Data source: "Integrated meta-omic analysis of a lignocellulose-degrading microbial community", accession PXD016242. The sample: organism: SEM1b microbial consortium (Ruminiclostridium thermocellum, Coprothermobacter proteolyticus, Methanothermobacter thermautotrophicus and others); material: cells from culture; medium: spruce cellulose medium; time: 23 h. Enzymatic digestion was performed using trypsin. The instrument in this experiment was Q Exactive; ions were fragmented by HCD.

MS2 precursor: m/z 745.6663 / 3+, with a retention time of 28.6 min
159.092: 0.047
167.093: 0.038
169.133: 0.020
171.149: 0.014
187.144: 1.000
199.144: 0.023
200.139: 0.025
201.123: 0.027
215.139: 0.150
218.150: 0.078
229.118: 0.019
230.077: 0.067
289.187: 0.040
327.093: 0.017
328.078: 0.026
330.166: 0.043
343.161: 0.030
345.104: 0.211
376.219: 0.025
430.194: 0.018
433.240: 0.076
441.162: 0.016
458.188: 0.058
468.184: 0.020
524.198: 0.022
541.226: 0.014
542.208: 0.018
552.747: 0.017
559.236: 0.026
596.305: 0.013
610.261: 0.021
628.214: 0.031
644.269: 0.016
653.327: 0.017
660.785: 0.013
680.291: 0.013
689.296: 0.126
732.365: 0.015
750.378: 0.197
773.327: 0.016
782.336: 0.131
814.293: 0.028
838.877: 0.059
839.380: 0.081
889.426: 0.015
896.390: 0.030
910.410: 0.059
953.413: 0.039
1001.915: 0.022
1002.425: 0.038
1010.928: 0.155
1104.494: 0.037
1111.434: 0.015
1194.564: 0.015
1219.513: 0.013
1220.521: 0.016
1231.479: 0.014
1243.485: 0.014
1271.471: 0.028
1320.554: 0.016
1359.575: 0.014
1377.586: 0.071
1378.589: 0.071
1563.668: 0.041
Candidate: TIDNDLWGTDH(+57.02)C(+57.02)PGYGSAAK
ID confidence: fairly high, 90%
Alternative assignments: none found
Modified residues: carbamidomethylation on H11 and carbamidomethylation on C12; Mass error: +3.2 ppm; Bonds covered: 17 of 19; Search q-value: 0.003; Source protein: Pyrophosphate--fructose 6-phosphate 1-phosphotransferase (pfp, A3DCA6); Location: 143-162; Protein's organism: Acetivibrio thermocellus; Neutral mass: 2233.977 Da
Fragment assignments: y2 218.15, y3 289.19, y4 376.22, y5 433.24, y6 596.31, y7 653.33, y8 750.38, y9 910.41, y10 1104.49, y10 2+ 552.75, y11 1219.51, y11 2+ 610.26, y12 1320.55, y12 2+ 660.79, y13 1377.59, y13 2+ 689.30, y14 1563.67, y14 2+ 782.34, y15 2+ 838.88, y16 2+ 896.39, y17 2+ 953.41, y18 2+ 1010.93, b2 215.14, b3 330.17, b5 559.24, y2-H2O 200.14, y2-NH3 201.12, y8-H2O 732.37, y13-H2O 1359.58, y13-H2O 2+ 680.29, y14-H2O 2+ 773.33, y18-H2O 2+ 1001.92, b5-H2O 541.23, b5-NH3 542.21, a2 187.14, int. ID 229.12, int. DN 230.08, int. IDN 343.16, int. DND 345.10, int. IDND 458.19, int. GTDH(+57.02) 468.18, W immonium 159.09, y15 2+ 13C 839.38, y18-H2O 2+ 13C 1002.43, y11 13C 1220.52, y13 13C 1378.59